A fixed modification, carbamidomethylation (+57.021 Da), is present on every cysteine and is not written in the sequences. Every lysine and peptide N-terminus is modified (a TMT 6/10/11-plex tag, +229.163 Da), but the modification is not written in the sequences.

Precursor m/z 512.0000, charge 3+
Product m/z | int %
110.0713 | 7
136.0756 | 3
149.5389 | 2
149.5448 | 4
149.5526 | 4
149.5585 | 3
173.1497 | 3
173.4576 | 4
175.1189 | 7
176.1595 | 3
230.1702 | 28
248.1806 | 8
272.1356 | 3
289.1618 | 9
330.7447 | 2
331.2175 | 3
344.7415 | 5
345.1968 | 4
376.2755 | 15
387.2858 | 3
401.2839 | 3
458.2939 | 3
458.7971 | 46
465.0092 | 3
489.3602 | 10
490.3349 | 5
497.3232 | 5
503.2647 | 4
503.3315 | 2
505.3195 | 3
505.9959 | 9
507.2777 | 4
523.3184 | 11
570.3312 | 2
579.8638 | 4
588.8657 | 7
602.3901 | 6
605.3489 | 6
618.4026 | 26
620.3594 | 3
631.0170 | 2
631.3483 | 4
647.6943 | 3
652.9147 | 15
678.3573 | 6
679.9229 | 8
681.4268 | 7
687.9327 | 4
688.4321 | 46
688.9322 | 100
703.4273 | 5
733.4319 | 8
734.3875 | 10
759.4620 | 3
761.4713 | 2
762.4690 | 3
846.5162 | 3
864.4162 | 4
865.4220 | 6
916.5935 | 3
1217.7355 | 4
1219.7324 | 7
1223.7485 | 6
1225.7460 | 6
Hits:
#1 TKLDELK (99%)
Mods: only the fixed ones
Error: +2.3 ppm
Intensity explained: 33%
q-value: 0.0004
Neutral mass: 1532.978 Da
Marked peaks: 230.1702: intact tag | 331.2175: b1 | 344.7415: b2(2+) | 376.2755: y1 | 401.2839: b3(2+) | 458.7971: b4(2+) | 489.3602: y2 | 505.9959: prec-18(3+) | 523.3184: b5(2+) | 579.8638: b6(2+) | 602.3901: y6(2+) | 618.4026: y3 | 733.4319: y4 | 846.5162: y5 | 916.5935: b4

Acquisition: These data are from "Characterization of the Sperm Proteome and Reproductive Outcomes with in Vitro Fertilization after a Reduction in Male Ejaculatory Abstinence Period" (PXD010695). Taxon: Homo sapiens. Protein digestion was performed with trypsin. Fragmentation was carried out by HCD, with Orbitrap Fusion as the instrument.